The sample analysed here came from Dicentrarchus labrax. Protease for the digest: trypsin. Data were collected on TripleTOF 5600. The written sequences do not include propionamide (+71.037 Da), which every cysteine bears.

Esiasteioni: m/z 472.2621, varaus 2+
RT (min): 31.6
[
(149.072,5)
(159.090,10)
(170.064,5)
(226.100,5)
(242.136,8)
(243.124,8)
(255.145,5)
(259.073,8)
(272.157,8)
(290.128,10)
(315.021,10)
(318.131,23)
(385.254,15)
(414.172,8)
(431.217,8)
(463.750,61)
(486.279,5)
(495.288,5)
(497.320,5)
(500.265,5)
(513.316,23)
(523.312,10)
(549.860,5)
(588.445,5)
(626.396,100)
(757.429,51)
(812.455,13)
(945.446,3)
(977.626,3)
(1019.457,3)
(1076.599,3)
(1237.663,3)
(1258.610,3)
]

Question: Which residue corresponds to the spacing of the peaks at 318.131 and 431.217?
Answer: They sit 113.086 apart, and that matches leucine or isoleucine (L/I) (residue mass 113.084).

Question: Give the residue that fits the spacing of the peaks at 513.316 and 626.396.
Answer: The gap is 113.080, which matches leucine or isoleucine (L/I), residue mass 113.084.

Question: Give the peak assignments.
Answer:
385.254  y3
513.316  y4
626.396  y5
757.429  y6
318.131  b2
431.217  b3
255.145  y2-NH3
290.128  a2
463.750  parent-NH3^2
159.090  imm(W)

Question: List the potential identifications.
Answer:
1. WMIQIPR - 0.98

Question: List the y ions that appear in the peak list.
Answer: y3, y4, y5 and y6.

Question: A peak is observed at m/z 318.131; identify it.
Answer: Assignment for m/z 318.131: b2, i.e. the first 2 residues (WM), charge 1+.